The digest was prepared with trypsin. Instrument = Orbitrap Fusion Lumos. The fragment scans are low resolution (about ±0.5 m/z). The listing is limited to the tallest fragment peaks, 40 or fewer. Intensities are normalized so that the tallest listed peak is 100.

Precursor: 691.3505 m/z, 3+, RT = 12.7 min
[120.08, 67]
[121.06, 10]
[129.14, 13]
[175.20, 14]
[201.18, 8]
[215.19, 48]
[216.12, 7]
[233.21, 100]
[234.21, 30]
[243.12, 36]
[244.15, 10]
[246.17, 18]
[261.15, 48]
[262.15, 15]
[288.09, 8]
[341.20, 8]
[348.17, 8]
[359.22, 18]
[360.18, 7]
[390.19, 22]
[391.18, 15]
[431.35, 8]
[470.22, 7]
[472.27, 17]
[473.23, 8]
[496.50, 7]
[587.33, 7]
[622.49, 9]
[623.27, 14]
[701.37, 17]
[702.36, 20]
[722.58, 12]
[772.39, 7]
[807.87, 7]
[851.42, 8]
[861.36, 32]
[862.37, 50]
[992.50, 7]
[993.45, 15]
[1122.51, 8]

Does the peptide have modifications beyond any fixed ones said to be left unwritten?
No, nothing to report.

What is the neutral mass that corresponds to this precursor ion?
The value is 2071.030 Da, the product of (m/z − 1.00728) and 3.

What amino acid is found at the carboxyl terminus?
Lysine (K)

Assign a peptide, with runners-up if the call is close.
LEESAVTVMFDKVQFSNK
Reliability: 99%

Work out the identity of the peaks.
261.15 y2 +NK, 348.17 y3 +S, 623.27 y5 +QF, 622.49 y10++, 772.39 y13++ +VTV, 807.87 y14++ +A, 851.42 y15++ +S, 243.12 b2 +LE, 129.14 y1-H2O, 215.19 a2, 431.35 a4, 702.36 a7, 722.58 y12++ or y6, 120.08 Imm-F